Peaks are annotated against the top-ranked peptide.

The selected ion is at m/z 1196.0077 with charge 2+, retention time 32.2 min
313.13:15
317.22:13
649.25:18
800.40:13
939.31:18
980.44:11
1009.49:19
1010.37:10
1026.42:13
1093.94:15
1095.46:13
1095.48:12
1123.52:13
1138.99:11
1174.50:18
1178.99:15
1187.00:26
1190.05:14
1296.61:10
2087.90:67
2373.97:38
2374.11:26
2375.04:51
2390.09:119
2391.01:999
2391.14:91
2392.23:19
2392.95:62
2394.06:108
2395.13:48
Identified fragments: 317.22 = y3, 649.25 = b6, 1009.49 = y9, 1123.52 = y10, 1187.00 = precursor-H2O^2, 2087.90 = y19, 2391.01 = precursor
Proposed peptide: N(deam)STPTM(ox)C(cam)EASTANGEVEDYAVK - 25%; NSTPTM(ox)C(cam)EASTAN(deam)GEVEDYAVK - 10%
These differ only in where the modification sits.
Observed mass: 2390.001 Da

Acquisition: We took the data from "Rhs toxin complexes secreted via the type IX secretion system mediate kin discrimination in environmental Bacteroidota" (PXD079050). Biological source: Chryseobacterium nematophagum. Experimental condition: material: culture supernatant (secreted proteins); genotype: wild type; time: overnight culture; extract: TCA precipitation. Proteins were proteolysed with trypsin. These spectra were measured on timsTOF HT.